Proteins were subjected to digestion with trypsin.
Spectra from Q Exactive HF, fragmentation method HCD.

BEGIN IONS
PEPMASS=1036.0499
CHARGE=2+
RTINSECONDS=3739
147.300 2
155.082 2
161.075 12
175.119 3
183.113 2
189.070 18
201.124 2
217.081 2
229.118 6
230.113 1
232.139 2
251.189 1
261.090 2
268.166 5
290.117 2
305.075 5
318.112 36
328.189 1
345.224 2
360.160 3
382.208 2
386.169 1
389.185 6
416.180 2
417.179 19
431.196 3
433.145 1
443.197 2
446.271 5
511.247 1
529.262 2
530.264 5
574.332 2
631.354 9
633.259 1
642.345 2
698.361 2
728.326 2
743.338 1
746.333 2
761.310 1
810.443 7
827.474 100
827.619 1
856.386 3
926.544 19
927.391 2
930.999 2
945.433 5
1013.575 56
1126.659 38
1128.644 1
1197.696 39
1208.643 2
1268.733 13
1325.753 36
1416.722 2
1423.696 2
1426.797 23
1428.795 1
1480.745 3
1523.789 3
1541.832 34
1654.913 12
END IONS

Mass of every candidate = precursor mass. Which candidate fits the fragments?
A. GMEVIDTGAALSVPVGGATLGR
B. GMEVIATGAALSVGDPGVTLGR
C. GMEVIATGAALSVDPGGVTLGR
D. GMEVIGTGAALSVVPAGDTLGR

Choose A, GMEVIDTGAALSVPVGGATLGR. How many b and y ions does each candidate match? 22 for A, 10 for B, 10 for C and 10 for D.

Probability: 99%
Fragment assignments:
- 161.075: a2
- 175.119: y1
- 183.113: int. LS-H2O
- 189.070: b2
- 201.124: int. LS
- 217.081: int. DT
- 229.118: int. EV
- 230.113: int. TGA
- 232.139: y2
- 261.090: int. ME
- 290.117: a3
- 318.112: b3
- 328.189: int. VID
- 345.224: y3
- 360.160: int. MEV
- 382.208: int. PVGGA
- 389.185: a4
- 417.179: b4
- 446.271: y4
- 530.264: b5
- 574.332: y6
- 631.354: y7
- 728.326: b7-H2O
- 746.333: b7
- 810.443: y9-NH3
- 827.474: y9
- 856.386: b9-H2O
- 926.544: y10
- 945.433: b10
- 1013.575: y11
- 1126.659: y12
- 1197.696: y13
- 1268.733: y14
- 1325.753: y15
- 1426.797: y16
- 1541.832: y17
- 1654.913: y18